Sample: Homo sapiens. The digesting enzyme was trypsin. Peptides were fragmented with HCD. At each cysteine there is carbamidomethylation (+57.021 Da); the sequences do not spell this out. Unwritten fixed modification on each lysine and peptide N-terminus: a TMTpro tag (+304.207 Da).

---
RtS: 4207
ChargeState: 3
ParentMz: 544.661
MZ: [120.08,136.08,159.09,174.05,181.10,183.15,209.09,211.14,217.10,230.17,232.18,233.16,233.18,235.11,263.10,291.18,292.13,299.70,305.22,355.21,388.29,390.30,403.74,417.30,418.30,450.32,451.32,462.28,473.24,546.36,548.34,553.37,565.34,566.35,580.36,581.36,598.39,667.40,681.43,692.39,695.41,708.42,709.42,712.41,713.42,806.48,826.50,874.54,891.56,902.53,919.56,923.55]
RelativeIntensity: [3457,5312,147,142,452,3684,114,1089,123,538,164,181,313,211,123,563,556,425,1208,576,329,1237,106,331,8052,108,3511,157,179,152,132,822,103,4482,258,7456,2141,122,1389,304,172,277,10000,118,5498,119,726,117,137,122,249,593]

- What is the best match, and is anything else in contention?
  1) LYQPLFDK: 99%

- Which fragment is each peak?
  451.32: y1; 566.35: y2; 713.42: y3; 826.50: y4; 923.55: y5; 462.28: y5 2+; 418.30: b1; 581.36: b2; 709.42: b3; 806.48: b4; 919.56: b5; 548.34: y2-H2O; 695.41: y3-H2O; 692.39: b3-NH3; 902.53: b5-NH3; 390.30: a1; 553.37: a2; 681.43: a3; 891.56: a5; 183.15: PL-CO internal; 211.14: PL internal; 235.11: FD-CO internal; 263.10: FD internal; 292.13: YQ internal; 473.24: PLFD internal; 120.08: imm F; 136.08: imm Y; 305.22: cleaved tag